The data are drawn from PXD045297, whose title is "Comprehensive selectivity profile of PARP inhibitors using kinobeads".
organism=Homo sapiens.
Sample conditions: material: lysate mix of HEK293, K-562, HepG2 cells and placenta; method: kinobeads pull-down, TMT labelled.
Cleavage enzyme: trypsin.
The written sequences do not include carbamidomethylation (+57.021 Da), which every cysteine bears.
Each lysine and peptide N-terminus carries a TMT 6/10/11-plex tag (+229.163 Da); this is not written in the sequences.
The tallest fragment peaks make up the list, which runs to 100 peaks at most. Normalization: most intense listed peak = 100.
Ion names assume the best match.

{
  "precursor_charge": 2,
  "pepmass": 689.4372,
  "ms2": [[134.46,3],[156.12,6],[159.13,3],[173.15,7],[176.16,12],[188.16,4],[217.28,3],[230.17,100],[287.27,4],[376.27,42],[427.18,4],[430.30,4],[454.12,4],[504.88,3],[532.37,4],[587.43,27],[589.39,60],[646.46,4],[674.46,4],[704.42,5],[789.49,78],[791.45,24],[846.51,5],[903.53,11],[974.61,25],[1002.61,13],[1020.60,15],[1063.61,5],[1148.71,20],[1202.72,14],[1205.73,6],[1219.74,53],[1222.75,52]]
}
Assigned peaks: 376.27 -> y1 | 532.37 -> y3 | 589.39 -> y4 | 704.42 -> y5 | 791.45 -> y6 | 587.43 -> b1 | 674.46 -> b2 | 789.49 -> b3 | 846.51 -> b4 | 903.53 -> b5 | 1002.61 -> b6 | 646.46 -> a2 | 974.61 -> a6 | 230.17 -> tag ion
ID: KSDGGVK [99%]
Theoretical neutral mass: 1376.8596 Da; From protein: Calcium/calmodulin-dependent protein kinase type II subunit gamma (CAMK2G, Q13555)